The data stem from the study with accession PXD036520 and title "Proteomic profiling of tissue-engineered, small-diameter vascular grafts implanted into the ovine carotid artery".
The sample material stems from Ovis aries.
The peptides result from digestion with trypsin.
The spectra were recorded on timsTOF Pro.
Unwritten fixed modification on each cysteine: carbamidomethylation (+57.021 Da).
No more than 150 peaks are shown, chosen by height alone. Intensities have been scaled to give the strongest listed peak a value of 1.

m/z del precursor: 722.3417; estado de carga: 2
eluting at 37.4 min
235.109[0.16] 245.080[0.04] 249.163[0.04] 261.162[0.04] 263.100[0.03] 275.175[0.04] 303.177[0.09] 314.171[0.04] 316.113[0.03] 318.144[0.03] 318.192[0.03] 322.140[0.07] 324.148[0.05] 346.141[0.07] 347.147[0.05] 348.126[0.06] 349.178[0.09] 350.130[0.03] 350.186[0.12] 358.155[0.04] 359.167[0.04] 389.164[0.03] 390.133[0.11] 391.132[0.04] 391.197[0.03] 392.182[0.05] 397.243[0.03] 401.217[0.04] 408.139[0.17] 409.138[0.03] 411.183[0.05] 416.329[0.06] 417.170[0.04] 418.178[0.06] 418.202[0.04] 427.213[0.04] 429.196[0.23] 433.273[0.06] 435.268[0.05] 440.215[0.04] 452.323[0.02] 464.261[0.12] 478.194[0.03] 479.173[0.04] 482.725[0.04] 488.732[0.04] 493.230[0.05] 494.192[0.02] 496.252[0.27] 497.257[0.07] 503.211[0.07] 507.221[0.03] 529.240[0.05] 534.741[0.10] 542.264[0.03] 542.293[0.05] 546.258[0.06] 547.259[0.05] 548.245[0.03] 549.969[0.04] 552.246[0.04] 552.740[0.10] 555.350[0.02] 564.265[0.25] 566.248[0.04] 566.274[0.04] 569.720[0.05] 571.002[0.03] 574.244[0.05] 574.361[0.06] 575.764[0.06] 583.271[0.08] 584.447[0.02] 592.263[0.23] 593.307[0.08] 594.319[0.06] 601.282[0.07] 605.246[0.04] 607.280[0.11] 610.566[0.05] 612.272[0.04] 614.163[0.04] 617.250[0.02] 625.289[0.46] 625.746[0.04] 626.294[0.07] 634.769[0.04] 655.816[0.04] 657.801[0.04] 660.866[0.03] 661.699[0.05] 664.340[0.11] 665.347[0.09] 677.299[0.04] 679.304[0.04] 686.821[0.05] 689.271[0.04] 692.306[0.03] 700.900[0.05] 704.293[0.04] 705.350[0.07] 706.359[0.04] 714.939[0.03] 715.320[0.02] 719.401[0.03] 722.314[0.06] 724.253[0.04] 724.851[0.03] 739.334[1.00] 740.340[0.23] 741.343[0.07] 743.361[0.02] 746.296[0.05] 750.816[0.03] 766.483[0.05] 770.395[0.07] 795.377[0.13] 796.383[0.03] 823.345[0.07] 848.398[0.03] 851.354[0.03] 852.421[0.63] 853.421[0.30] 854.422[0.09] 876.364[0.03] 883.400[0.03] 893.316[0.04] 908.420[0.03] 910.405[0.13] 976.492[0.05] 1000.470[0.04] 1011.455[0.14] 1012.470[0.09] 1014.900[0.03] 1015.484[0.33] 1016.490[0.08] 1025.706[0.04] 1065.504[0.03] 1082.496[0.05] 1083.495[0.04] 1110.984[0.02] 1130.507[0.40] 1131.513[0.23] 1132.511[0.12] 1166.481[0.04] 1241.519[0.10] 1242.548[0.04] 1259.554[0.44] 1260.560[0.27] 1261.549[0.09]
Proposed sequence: AIEDYINEFSSR (prob. 0.99)
Modified residues: none; Precursor mass error: +0.7 ppm; Intensity explained: 56%; Bonds covered: 9 of 11; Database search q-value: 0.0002; Observed mass: 1442.669 Da; Order not fixed by the main ion series: S10-R12
Annotated peaks:
235.109 → internal FS
314.171 → b(3)
322.140 → internal FSS
349.178 → y(3)
390.133 → internal EDY-H2O
391.132 → internal EDY-H2O iso1
391.197 → internal YIN
392.182 → internal DYI
408.139 → internal EDY
411.183 → b(4)-H2O
418.202 → y(7)-NH3^2+
429.196 → b(4)
478.194 → internal NEFS
496.252 → y(4)
497.257 → y(4) iso1
564.265 → a(5)
574.244 → b(5)-H2O
592.263 → b(5)
607.280 → y(5)-H2O
625.289 → y(5)
626.294 → y(5) iso1
686.821 → y(11)^2+
705.350 → b(6)
706.359 → b(6) iso1
739.334 → y(6)
740.340 → y(6) iso1
741.343 → y(6) iso2
852.421 → y(7)
853.421 → y(7) iso1
854.422 → y(7) iso2
1015.484 → y(8)
1016.490 → y(8) iso1
1130.507 → y(9)
1131.513 → y(9) iso1
1132.511 → y(9) iso2
1242.548 → y(10)-NH3
1259.554 → y(10)
1260.560 → y(10) iso1